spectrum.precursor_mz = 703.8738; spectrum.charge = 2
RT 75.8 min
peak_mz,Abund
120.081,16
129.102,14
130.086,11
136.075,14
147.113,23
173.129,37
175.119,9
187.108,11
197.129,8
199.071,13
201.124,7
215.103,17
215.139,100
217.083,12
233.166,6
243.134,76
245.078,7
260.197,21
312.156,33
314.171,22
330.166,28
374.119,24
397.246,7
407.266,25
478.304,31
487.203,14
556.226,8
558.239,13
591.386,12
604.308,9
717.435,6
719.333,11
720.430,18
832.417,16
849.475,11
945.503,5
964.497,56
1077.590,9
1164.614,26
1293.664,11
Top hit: IESLN[Deamidated]EEIAFLK
Confidence: 99%
Lower-ranked matches: none found
Elemental formula: C64H103N13O22 | Monoisotopic mass: 1405.7341 Da | Precursor mass error: -0.7 ppm | Share of listed intensity explained: 83% | Bond coverage: 11 of 11 | Protein match: Desmin (DES, P17661) | Protein positions: 229-240 | Order not fixed by the main ion series: none
Ions assigned:
215.139	a2
243.134	b2
964.497	y8
173.129	int. SL-28
312.156	b3-18
478.304	y4
330.166	b3
1164.614	y10
407.266	y3
374.119	int. N[Deamidated]EE
147.113	y1
314.171	int. EIA
260.197	y2
720.430	y6
120.081	Imm-F
129.102	y1-18
487.203	int. LN[Deamidated]EE
199.071	int. ES-18
591.386	y5
217.083	int. ES
1293.664	y11
130.086	y1-17
849.475	y7
1077.590	y9
201.124	int. SL
245.078	int. N[Deamidated]E

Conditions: The sample comes from Homo sapiens. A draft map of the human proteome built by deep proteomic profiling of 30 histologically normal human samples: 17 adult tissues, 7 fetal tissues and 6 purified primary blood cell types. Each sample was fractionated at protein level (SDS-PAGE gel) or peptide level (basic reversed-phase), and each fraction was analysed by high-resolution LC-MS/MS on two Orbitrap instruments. Conditions of this sample: clinical group: histologically normal; time: adult; material: heart; extract: basic reversed-phase peptide fractionation; method: basic reversed-phase fractionation, LTQ Orbitrap Elite; fraction: 12. Digestion of the proteins employed trypsin. Which fragmentation method? HCD.